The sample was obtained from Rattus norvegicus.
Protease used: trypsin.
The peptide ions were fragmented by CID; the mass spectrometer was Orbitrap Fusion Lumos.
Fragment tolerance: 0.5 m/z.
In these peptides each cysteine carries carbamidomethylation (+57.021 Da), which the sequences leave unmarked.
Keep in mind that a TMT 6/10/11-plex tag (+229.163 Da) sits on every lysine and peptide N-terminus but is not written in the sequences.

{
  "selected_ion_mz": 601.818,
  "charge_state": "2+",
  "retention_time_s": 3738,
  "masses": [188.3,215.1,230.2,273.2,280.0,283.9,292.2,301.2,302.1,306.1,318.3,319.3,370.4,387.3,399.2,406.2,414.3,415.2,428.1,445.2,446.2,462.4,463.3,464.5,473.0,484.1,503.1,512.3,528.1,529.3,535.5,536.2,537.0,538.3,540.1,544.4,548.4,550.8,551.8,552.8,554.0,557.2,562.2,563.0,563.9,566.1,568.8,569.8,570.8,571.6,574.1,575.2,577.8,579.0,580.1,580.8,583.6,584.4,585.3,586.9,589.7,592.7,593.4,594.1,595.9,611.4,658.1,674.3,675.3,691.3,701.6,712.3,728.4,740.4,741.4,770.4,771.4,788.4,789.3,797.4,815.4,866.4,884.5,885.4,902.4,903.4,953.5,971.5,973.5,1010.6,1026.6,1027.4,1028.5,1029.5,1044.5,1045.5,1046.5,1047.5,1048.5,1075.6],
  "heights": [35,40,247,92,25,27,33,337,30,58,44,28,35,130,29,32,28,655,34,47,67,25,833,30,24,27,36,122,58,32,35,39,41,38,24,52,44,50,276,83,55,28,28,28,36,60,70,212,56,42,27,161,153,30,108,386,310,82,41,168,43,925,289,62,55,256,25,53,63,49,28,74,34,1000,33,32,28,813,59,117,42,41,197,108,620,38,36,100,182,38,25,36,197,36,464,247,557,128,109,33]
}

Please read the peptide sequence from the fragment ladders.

From precursor m/z 601.818 and charge 2+, the neutral mass comes to 1201.621 Da.

Start at 19.018 (water plus a proton) and follow the y series from the C-terminus:
y? 406.2: +387.2 = a gap, not read here
y? 463.3: +57.1 = G
y? 691.3: +228.0 = maybe D + L/I, or E + V, or M + P, or N + N; order not shown
y? 788.4: +97.1 = P
y? 902.4: +114.0 = N
Last y ion to whole peptide (MH+): 300.2 = A with the terminal +229.16

Here is the b series, read from the N-terminus and starting from a proton (1.007):
b1 301.2: +300.2 = A with the terminal +229.16
b2 415.2: +114.0 = N
b3 512.3: +97.1 = P
b4 611.4: +99.1 = V
b5 740.4: +129.0 = E
b6 797.4: +57.0 = G
b7 884.5: +87.1 = S
b8 971.5: +87.0 = S
b9 1028.5: +57.0 = G
Mass difference, last b ion to MH+ minus H2O: 156.1 = R

The matching peptide is ANPVEGSSGR; 1201.625 Da is its calculated mass.

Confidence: 99%
Matched peaks: y2-NH3 215.1, a1 273.2, b1 301.2, a2 387.3, y4 406.2, b2 415.2, y5-H2O 445.2, y5-NH3 446.2, y5 463.3, b3 512.3, y6-NH3 575.2, parent-H2O²⁺ 592.7, b4 611.4, y7 691.3, b5 740.4, b5 M+1 741.4, y8-H2O 770.4, y8 788.4, y8 M+1 789.3, b6 797.4, b7-H2O 866.4, b7 884.5, y9 902.4, y9 M+1 903.4, b8-H2O 953.5, b8 971.5, b9-H2O 1010.6, b9 1028.5, b9 M+1 1029.5